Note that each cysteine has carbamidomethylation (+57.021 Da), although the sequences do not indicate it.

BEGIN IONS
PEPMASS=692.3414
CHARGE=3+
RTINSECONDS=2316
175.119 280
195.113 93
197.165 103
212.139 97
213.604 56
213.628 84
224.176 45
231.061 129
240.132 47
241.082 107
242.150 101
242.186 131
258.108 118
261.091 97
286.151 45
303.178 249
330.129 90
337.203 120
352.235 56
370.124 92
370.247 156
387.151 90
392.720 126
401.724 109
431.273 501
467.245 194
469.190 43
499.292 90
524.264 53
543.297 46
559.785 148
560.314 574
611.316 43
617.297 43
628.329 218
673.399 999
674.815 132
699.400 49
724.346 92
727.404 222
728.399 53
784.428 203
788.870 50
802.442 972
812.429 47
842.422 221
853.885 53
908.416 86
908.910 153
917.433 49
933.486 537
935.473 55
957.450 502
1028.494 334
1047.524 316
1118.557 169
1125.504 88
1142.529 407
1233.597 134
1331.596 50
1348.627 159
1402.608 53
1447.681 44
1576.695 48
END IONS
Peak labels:
  175.119 y1
  224.176 b2-H2O
  231.061 internal DD
  242.150 internal LQ
  242.186 b2
  258.108 internal QE
  261.091 internal ME
  286.151 y2-NH3
  303.178 y2
  330.129 internal VDD
  337.203 y5^2+
  352.235 b3-H2O
  370.247 b3
  387.151 internal QEE
  392.720 y6-H2O^2+
  401.724 y6^2+
  431.273 y3
  467.245 y7^2+
  499.292 b4
  524.264 y8^2+
  543.297 y4-NH3
  559.785 y9^2+
  560.314 y4
  617.297 y10^2+
  628.329 b5
  673.399 y5
  674.815 y11^2+
  699.400 a6
  724.346 y12^2+
  727.404 b6
  784.428 y6-H2O
  788.870 y13^2+
  802.442 y6
  842.422 b7
  908.416 y15-H2O^2+
  908.910 y15-NH3^2+
  917.433 y15^2+
  933.486 y7
  957.450 b8
  1028.494 b9
  1047.524 y8
  1118.557 y9
  1125.504 b10-NH3
  1142.529 b10
  1233.597 y10
  1331.596 y11-NH3
  1348.627 y11
  1402.608 b12
  1447.681 y12
Top candidate: KLQEEVDDANMELEKQR
Probability correct: 99%
Theoretical neutral mass: 2074.0001 Da; Precursor mass error: +1.1 ppm; Intensity explained: 91%; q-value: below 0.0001; Protein: Myosin motor domain-containing protein (DPMN_026642, A0A9D4RDQ0); Residues: 1317-1333; Residues the ladder does not order: K1-L2

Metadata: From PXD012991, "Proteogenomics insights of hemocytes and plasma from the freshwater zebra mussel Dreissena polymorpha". The sample was sourced from Dreissena polymorpha. Protein cleavage by trypsin. Acquisition was done on Q Exactive.